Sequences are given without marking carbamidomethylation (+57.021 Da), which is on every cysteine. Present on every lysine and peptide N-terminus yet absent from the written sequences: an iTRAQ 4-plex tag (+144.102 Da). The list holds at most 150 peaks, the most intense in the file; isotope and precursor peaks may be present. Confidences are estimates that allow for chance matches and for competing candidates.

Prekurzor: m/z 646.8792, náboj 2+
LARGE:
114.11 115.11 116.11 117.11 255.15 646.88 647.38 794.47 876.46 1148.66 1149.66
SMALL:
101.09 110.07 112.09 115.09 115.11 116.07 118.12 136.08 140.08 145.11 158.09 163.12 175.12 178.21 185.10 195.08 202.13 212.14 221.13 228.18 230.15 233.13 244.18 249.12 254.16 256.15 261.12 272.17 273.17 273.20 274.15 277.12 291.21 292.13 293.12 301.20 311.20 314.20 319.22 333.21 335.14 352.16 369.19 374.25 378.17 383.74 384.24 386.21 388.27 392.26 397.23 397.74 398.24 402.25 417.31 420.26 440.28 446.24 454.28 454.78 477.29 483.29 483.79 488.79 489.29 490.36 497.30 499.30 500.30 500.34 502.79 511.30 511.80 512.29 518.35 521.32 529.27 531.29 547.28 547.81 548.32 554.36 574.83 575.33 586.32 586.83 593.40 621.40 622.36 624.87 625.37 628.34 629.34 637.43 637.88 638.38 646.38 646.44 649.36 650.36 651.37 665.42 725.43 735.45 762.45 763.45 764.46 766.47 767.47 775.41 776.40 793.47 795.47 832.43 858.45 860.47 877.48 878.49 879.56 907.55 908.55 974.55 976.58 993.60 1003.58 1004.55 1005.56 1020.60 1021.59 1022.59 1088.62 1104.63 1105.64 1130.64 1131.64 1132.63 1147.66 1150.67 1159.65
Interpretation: KTFEINPR 0.99
Modified residues: only the fixed ones
Theoretical neutral mass: 1291.7492 Da
Intensity explained: 66%
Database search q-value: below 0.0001
Protein match: Endoplasmin (Hsp90b1, P08113)
Protein positions: 683-690
Organism: Mus musculus
Precursor neutral mass: 1291.744 Da
Order not shown by the fragments: none
Fragment annotation: 112.09 (immonium R-NH3), 114.11 (reporter ion), 115.11 (reporter ion), 115.11 (reporter ion), 116.11 (reporter ion), 117.11 (reporter ion), 118.12 (reporter ion isotope), 145.11 (whole tag), 158.09 (y(1)-NH3), 175.12 (y(1)), 221.13 (internal TF-CO), 249.12 (internal TF), 254.16 (y(2)-H2O), 255.15 (y(2)-NH3), 256.15 (y(2)-NH3 isotope), 272.17 (y(2)), 273.17 (y(2) isotope), 277.12 (internal FE), 369.19 (y(3)-NH3), 378.17 (internal TFE), 386.21 (y(3)), 397.74 (b(4) 2+), 398.24 (b(4) 2+ isotope), 417.31 (b(1)), 454.28 (b(5) 2+), 454.78 (b(5) 2+ isotope), 490.36 (a(2)), 499.30 (y(4)), 500.30 (y(4) isotope), 500.34 (b(2)-H2O), 502.79 (b(6)-NH3 2+), 511.30 (b(6) 2+), 511.80 (b(6) 2+ isotope), 518.35 (b(2)), 628.34 (y(5)), 629.34 (y(5) isotope), 637.43 (a(3)), 637.88 (p-H2O 2+), 638.38 (p-H2O 2+ isotope), 646.88 (p 2+), 647.38 (p 2+ isotope), 665.42 (b(3)), 766.47 (a(4)), 767.47 (a(4) isotope), 775.41 (y(6)), 794.47 (b(4)), 795.47 (b(4) isotope), 858.45 (y(7)-H2O), 876.46 (y(7)), 879.56 (a(5)), 907.55 (b(5)), 908.55 (b(5) isotope), 993.60 (a(6)), 1003.58 (b(6)-H2O), 1021.59 (b(6)), 1022.59 (b(6) isotope)

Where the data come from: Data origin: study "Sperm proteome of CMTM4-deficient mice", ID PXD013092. In terms of species, the sample is from Mus musculus. Conditions of this sample: material: sperm; itraq mix: Cmtm4 knockout and wild type. Digestion protease: trypsin. MS used: Q Exactive.